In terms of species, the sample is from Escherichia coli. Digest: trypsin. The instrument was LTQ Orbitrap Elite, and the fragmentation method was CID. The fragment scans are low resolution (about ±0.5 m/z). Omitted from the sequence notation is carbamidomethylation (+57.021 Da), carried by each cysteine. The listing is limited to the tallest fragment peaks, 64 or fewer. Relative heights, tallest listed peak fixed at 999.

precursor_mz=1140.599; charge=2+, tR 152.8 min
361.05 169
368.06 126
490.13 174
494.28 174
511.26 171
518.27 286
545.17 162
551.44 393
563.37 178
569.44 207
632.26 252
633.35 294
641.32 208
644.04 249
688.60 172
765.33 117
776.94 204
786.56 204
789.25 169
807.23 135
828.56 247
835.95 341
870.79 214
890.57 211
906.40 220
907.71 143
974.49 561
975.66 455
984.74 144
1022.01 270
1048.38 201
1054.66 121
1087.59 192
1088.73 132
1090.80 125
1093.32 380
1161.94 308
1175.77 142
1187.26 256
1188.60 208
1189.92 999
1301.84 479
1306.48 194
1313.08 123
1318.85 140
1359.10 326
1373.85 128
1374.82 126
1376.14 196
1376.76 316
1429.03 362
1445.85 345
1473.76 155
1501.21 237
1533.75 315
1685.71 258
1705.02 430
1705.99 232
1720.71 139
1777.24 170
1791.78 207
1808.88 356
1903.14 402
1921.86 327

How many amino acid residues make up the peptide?
It contains 21 residues.

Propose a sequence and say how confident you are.
VYELAGDSAWTLTQLAAELTK (prob. 0.99)

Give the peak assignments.
y3 361.05
y4 490.13
y6 632.26
b6 633.35
b9 906.40
y9 974.49
y10 1087.59
y10 iso1 1088.73
y11 1188.60
b12 1306.48
y13 1445.85
y16 1705.02
y16 iso1 1705.99